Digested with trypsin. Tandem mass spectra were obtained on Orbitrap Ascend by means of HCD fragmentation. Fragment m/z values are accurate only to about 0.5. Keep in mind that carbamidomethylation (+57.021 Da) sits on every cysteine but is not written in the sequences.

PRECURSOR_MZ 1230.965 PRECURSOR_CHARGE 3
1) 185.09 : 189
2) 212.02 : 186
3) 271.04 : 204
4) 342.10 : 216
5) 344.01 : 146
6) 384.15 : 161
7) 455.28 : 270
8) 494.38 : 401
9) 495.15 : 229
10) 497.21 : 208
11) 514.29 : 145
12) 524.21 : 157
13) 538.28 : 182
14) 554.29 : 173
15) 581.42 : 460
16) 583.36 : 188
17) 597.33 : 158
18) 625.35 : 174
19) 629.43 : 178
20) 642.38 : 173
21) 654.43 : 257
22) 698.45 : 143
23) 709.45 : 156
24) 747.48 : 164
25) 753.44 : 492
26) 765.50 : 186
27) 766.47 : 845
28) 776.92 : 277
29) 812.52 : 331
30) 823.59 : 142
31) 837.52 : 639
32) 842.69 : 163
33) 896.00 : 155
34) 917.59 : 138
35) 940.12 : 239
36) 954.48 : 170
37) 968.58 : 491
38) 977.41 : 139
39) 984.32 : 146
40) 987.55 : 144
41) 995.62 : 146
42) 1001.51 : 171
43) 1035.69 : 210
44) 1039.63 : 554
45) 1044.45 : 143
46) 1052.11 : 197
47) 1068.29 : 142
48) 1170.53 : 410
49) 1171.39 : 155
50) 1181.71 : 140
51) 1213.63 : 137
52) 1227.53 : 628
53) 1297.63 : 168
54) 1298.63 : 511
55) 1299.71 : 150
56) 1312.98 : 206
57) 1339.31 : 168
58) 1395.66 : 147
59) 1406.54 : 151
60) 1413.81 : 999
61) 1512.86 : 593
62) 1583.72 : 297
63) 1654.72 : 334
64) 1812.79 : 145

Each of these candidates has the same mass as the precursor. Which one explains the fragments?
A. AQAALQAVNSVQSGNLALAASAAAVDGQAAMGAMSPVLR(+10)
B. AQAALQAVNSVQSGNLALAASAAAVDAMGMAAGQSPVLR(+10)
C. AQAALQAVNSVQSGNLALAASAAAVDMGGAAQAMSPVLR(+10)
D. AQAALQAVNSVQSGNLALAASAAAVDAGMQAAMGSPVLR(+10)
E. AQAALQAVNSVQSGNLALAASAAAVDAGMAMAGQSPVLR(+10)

Selected: E, AQAALQAVNSVQSGNLALAASAAAVDAGMAMAGQSPVLR(+10). Matched b and y ion counts: 17 for A, 23 for B, 17 for C, 20 for D and 25 for E.

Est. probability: 99%
Assignments:
185.09: y1
271.04: b3
342.10: b4
455.28: b5
494.38: y4
581.42: y5
583.36: b6
654.43: b7
709.45: y6
753.44: b8
766.47: y7
776.92: b16²⁺
812.52: b17²⁺
837.52: y8
940.12: b20²⁺
954.48: b10
968.58: y9
1039.63: y10
1170.53: y11
1171.39: y11 M+1
1181.71: b12
1227.53: y12
1298.63: y13
1299.71: y13 M+1
1395.66: y14-H2O
1413.81: y14
1512.86: y15
1583.72: y16
1654.72: y17
1812.79: y19